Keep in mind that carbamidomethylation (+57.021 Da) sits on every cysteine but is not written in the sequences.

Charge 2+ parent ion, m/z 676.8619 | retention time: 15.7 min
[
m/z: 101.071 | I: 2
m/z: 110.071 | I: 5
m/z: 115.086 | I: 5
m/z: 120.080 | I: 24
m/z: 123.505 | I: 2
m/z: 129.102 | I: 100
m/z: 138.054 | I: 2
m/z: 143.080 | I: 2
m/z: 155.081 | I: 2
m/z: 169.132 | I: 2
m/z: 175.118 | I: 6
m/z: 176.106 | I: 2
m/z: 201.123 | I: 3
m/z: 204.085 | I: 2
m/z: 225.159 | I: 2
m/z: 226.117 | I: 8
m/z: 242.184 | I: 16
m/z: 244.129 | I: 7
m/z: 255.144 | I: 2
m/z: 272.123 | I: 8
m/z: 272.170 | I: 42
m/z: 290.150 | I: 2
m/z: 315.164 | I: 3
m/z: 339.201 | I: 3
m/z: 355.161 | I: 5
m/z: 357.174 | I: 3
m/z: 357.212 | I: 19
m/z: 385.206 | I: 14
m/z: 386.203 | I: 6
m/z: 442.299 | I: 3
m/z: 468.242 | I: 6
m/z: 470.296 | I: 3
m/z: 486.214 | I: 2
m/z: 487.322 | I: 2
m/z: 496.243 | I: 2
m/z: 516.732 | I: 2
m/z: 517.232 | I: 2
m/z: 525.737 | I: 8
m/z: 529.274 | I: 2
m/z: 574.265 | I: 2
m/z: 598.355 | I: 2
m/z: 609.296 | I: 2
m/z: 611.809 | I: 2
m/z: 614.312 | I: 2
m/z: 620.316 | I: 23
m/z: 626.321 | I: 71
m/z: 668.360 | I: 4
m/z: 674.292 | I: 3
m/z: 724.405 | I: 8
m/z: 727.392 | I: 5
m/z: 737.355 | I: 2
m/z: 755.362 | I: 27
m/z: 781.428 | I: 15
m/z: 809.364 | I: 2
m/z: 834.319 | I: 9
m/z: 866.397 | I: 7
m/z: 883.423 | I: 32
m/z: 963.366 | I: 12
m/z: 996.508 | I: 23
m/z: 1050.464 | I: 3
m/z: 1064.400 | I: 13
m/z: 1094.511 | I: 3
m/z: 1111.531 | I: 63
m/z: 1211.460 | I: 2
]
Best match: LKDLQEPQEPR, probability 0.99
Modified residues: none
Molecular formula: C58H97N17O20
Monoisotopic mass: 1351.7096 Da
Precursor error: -0.2 ppm
Matched intensity: 59%
Backbone bonds with an ion: 9 of 10
Source protein: Guanylin (GUCA2A, Q02747)
Organism: Homo sapiens
Precursor neutral mass: 1351.709 Da
Order not shown by the fragments: Q8-E9
Interpreted peaks: [(101.071, "immonium Q"), (175.118, "y1"), (225.159, "b2-17"), (226.117, "int(PQ)"), (242.184, "b2"), (244.129, "int(KD)"), (255.144, "y2-17"), (272.170, "y2"), (339.201, "b3-18"), (355.161, "int(QEP)"), (357.174, "int(DLQ)"), (357.212, "b3"), (442.299, "a4"), (468.242, "b8-17^2"), (470.296, "b4"), (486.214, "int(DLQE)"), (529.274, "y4"), (598.355, "b5"), (609.296, "y5-17"), (611.809, "y10-17^2"), (620.316, "y10^2"), (626.321, "y5"), (727.392, "b6"), (737.355, "y6-18"), (755.362, "y6"), (866.397, "y7-17"), (883.423, "y7"), (996.508, "y8"), (1094.511, "y9-17"), (1111.531, "y9")]

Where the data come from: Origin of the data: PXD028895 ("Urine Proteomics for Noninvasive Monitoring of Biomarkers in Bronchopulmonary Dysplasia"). Organism(s): Homo sapiens. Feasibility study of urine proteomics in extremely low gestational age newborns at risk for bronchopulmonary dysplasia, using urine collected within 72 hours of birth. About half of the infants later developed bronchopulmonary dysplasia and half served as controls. Sample details: material: urine; time: within 72 hours of birth; extract: MStern Blotting tryptic digest. Enzyme: trypsin. These are HCD spectra acquired on Q Exactive.